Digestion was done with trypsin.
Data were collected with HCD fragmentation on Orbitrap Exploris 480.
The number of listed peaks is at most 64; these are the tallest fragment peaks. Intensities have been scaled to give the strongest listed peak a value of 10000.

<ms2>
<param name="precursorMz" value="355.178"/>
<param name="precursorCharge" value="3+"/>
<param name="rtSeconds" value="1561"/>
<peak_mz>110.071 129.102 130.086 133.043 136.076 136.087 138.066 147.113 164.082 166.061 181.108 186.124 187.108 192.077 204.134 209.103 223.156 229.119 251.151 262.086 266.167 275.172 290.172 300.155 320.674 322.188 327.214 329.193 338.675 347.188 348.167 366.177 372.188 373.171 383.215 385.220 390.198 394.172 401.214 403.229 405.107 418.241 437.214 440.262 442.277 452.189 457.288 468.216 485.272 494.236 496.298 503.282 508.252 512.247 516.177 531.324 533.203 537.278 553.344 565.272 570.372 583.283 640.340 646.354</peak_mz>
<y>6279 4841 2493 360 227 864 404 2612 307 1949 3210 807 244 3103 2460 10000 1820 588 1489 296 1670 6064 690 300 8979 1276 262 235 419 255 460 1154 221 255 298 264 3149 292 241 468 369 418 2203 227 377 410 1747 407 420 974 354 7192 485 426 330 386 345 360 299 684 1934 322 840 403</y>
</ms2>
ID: KC[Carbamidomethyl]EDIRDK
Match confidence: 90%
Chemical formula: C42H74N14O16S
Theoretical neutral mass: 1062.5128 Da
Matched intensity: 16%
Backbone bonds with an ion: 5 of 7
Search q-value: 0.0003
Interpreted peaks:
147.11: y1 +K
418.24: y3 +RD
531.32: y4 +I
266.17: y4++
646.35: y5 +D
468.22: y7++ +C[Carbamidomethyl]E
533.20: b4
129.10: y1-H2O
130.09: y1-NH3
401.21: y3-NH3
516.18: b4-NH3
133.04: Imm-C(cam)